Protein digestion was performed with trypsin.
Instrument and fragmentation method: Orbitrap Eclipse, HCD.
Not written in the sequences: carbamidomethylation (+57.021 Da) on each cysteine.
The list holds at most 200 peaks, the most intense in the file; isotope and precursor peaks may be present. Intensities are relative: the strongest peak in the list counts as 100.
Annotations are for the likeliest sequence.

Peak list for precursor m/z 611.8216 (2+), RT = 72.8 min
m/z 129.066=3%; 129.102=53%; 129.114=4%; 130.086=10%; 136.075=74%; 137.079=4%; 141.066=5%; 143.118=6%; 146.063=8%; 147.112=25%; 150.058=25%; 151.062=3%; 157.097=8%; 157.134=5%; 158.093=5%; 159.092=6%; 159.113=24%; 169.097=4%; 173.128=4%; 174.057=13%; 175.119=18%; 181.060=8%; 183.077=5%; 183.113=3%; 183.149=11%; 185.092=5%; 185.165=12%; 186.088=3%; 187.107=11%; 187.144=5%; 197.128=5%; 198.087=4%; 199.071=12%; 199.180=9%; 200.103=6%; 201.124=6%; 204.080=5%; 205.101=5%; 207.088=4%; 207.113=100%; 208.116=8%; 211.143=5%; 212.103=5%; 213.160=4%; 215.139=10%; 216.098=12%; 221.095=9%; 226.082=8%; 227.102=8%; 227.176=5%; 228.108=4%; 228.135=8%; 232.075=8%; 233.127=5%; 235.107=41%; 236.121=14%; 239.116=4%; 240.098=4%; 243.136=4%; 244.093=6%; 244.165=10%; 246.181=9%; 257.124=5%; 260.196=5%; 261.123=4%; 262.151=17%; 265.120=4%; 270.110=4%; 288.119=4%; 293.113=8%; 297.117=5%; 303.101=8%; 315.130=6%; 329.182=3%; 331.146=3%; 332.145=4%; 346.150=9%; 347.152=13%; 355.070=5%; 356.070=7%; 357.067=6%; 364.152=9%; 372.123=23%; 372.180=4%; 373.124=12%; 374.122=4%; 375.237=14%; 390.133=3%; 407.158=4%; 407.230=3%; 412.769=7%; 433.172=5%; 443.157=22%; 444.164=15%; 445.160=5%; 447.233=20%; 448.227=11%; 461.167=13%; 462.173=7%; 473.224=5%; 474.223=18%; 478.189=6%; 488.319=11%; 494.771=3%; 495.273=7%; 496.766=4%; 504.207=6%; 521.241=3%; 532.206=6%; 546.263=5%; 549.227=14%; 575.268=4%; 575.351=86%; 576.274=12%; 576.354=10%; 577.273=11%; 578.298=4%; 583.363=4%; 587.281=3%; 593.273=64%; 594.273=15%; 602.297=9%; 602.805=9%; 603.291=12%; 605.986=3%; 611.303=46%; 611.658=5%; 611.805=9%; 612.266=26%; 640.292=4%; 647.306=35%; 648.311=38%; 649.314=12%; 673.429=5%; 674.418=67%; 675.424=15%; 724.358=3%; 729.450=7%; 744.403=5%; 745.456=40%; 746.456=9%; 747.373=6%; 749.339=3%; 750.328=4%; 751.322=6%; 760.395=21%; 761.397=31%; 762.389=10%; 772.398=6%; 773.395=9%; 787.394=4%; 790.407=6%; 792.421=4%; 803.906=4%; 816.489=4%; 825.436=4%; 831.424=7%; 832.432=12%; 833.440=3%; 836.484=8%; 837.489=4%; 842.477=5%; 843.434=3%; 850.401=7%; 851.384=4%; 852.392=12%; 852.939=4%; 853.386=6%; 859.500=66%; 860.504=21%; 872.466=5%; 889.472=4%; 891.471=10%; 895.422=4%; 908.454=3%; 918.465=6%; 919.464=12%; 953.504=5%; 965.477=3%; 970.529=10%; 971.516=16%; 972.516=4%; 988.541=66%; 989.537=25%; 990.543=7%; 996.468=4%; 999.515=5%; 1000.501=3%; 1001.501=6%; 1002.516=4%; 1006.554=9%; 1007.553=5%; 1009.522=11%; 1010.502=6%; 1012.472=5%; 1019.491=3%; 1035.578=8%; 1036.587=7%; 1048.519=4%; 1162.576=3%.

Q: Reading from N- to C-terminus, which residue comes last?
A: Arginine, written R.

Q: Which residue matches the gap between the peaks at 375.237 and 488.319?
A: A gap of 113.082 fits leucine or isoleucine (L/I), residue mass 113.084.

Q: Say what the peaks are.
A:
175.12 → y1
262.15 → y2
375.24 → y3
488.32 → y4
575.35 → y5
674.42 → y6
745.46 → y7
859.50 → y8
988.54 → y9
494.77 → y9(2+)
235.11 → b2
364.15 → b3
478.19 → b4
549.23 → b5
1048.52 → b10
158.09 → y1-NH3
842.48 → y8-NH3
970.53 → y9-H2O
971.52 → y9-NH3
461.17 → b4-NH3
532.21 → b5-NH3
207.11 → a2
159.11 → int. VS-CO
169.10 → int. VS-H2O
173.13 → int. SI-CO
183.11 → int. SI-H2O
186.09 → int. NA
187.11 → int. VS
199.18 → int. IL-CO
201.12 → int. SI
216.10 → int. EN-CO
226.08 → int. EN-H2O
227.18 → int. IL
244.09 → int. EN
265.12 → int. YE-CO
293.11 → int. YE
297.12 → int. ENA-H2O
315.13 → int. ENA
407.16 → int. YEN
129.11 → imm(R)
136.08 → imm(Y)
137.08 → imm(Y)+i
208.12 → a2+i
462.17 → b4-NH3+i
576.35 → y5+i
675.42 → y6+i
746.46 → y7+i
860.50 → y8+i
972.52 → y9-NH3+i
989.54 → y9+i
990.54 → y9+2i

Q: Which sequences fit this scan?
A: AYENAVSILSR
Probability: 0.99

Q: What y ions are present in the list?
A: y1, y2, y3, y4, y5, y6, y7, y8 and y9.

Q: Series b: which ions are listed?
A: b2, b3, b4, b5 and b10.

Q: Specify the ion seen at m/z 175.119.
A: The ion at m/z 175.119 is y1, corresponding to the last residue (R), charge 1+.